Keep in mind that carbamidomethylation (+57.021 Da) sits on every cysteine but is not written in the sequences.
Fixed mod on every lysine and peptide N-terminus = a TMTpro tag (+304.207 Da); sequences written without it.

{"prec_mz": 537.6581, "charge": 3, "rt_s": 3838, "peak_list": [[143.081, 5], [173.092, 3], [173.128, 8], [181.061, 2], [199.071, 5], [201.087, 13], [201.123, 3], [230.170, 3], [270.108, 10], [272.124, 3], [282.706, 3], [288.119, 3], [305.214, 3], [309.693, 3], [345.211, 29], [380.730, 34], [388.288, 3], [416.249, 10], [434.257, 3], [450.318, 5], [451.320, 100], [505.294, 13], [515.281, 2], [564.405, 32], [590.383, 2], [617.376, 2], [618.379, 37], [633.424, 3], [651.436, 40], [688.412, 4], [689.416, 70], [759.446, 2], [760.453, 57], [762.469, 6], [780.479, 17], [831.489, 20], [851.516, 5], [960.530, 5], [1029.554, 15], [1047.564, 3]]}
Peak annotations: {"451.320": "y1 +K", "564.405": "y2 +L", "282.706": "y2(2+)", "651.436": "y3 +S", "780.479": "y4 +E", "851.516": "y5 +A", "434.257": "b1 +E", "505.294": "b2 +A", "618.379": "b3 +L", "689.416": "b4 +A", "760.453": "b5 +A", "831.489": "b6 +A", "960.530": "b7 +E", "1047.564": "b8 +S", "633.424": "y3-H2O", "762.469": "y4-H2O", "1029.554": "b8-H2O", "590.383": "a3", "143.081": "internal-AA", "173.092": "internal-AE-CO", "173.128": "internal-SL-CO", "201.087": "internal-AE", "201.123": "internal-SL", "270.108": "internal-AES-H2O", "272.124": "internal-AAE", "288.119": "internal-AES", "305.214": "intact tag"}
ID: EALAAAESLK
Estimated confidence: 0.99
Mods: only the fixed ones | Chemical formula: C59[13C]14H125N13[15N]4O22 | Matched intensity: 82% | Bond coverage: 9 of 9 | Species: Mus musculus | Precursor neutral mass: 1609.952 Da | Specificity: one end was not made by the enzyme

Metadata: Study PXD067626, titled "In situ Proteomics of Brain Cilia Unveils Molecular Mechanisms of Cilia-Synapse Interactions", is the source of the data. The biological material was derived from Mus musculus. Enzyme used for proteolysis: trypsin. The technique used to fragment the peptides was HCD.